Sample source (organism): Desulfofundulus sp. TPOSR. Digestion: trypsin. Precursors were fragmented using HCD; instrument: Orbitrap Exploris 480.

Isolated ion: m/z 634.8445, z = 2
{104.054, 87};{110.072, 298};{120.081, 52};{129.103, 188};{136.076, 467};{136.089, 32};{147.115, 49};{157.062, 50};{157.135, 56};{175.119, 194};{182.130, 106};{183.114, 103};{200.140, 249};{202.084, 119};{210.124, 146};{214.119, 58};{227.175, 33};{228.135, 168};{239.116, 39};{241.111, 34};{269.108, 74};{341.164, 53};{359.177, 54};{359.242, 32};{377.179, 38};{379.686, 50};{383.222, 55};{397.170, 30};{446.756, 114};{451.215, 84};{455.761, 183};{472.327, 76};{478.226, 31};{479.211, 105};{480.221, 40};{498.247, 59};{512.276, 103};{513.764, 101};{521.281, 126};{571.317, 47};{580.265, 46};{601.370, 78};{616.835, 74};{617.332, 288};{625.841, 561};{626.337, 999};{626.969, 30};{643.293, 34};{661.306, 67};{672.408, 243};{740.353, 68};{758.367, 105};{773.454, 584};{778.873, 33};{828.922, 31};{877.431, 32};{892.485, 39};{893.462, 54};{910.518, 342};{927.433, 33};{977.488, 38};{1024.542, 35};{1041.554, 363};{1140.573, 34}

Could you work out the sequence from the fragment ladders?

The precursor ion at m/z 634.8445 carries charge 2+, so its neutral mass is 1267.674 Da.

y ions: C-terminus first, starting mass water plus a proton (19.018):
y1 175.119: +156.101 = R
y3 359.242: +184.123 = a gap consistent with A + L/I
y4 472.327: +113.085 = L/I
y5 601.370: +129.043 = E
y6 672.408: +71.038 = A
y7 773.454: +101.046 = T
y8 910.518: +137.064 = H
y9 1041.554: +131.036 = M
From the last y ion up to MH+: 227.13 = a gap consistent with A + R, or L/I + N, or Q + V

b fragments, read from the N-terminus, starting with one proton (1.007):
b2 228.135: +227.128 = a gap consistent with A + R, or L/I + N, or Q + V
b3 359.177: +131.042 = M

What the steps support is [gap 227.128]MHTAEL[gap 184.123]R; they leave the rest open. L is written for L/I.

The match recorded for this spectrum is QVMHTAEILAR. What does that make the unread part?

QV weighs 227.127, for the gap of 227.128.
LA weighs 184.121, for the gap of 184.123.
Whole peptide: calculated 1267.671 Da, measured 1267.674.

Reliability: confident
Annotation: y1 at 175.119, y3 at 359.242, y4 at 472.327, y5 at 601.370, y6 at 672.408, y7 at 773.454, y8 at 910.518, y8^2 at 455.761, y9 at 1041.554, y9^2 at 521.281, b2 at 228.135, b3 at 359.177, b9^2 at 512.276, y8-H2O^2 at 446.756, b2-H2O at 210.124, b3-H2O at 341.164, b4-H2O at 478.226, b4-NH3 at 479.211, a2 at 200.140, precursor-H2O^2 at 625.841, precursor-NH3^2 at 626.337, internal-IL at 227.175, internal-HT at 239.116, internal-MH-CO at 241.111, internal-MH at 269.108, immonium M at 104.054, immonium H at 110.072